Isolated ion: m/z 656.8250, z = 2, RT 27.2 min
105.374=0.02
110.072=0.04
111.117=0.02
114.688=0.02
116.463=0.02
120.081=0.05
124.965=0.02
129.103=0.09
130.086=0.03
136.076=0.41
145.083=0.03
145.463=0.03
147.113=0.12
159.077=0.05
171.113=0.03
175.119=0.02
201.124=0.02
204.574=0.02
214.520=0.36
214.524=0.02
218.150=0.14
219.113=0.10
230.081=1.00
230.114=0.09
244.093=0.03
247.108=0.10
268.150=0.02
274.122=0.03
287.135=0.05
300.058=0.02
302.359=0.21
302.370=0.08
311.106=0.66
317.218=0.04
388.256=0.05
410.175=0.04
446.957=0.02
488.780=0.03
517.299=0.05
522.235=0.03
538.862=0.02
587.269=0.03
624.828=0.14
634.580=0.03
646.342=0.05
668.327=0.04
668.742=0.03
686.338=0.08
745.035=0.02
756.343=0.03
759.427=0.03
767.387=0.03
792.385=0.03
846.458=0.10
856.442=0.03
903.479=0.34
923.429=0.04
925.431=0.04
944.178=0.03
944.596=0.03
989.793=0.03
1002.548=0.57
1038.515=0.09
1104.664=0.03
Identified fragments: {"147.113": "y1", "218.150": "y2", "317.218": "y3", "388.256": "y4", "517.299": "y5", "646.342": "y6", "759.427": "y7", "846.458": "y8", "903.479": "y9", "1002.548": "y10", "311.106": "b2", "410.175": "b3", "129.103": "y1-18", "130.086": "y1-17", "201.124": "y2-17", "247.108": "b2-64", "624.828": "p-64(2+)", "171.113": "int AV", "136.076": "imm(Y)"}
Possible sequences:
- YM[+15.9949]VGSIEEAVAK (secure, 99%)
Formula: C57H93N13O20S; Error: -2.0 ppm; Matched intensity: 50%; Cleavages seen: 10 of 11; Protein: ATP synthase subunit beta (atpD, Q5ZRA1); Position in protein: 443-454; Protein's organism: Legionella pneumophila; Observed mass: 1311.635 Da; Specificity: one end was not made by the enzyme

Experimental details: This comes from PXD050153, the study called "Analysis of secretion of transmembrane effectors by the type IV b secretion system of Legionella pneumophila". Taxon: Legionella pneumophila. The study asks how transmembrane-domain effectors of Legionella pneumophila are secreted by the type IVb (Dot/Icm) secretion system. Bacterial crude membranes were separated on a sucrose density gradient into 12 fractions, and fractions were analysed by in-gel digestion and LC-MS/MS to profile effector localisation. Some inner membrane samples were urea-extracted before analysis. The digestion used trypsin. How were the spectra acquired? On Q Exactive, using HCD.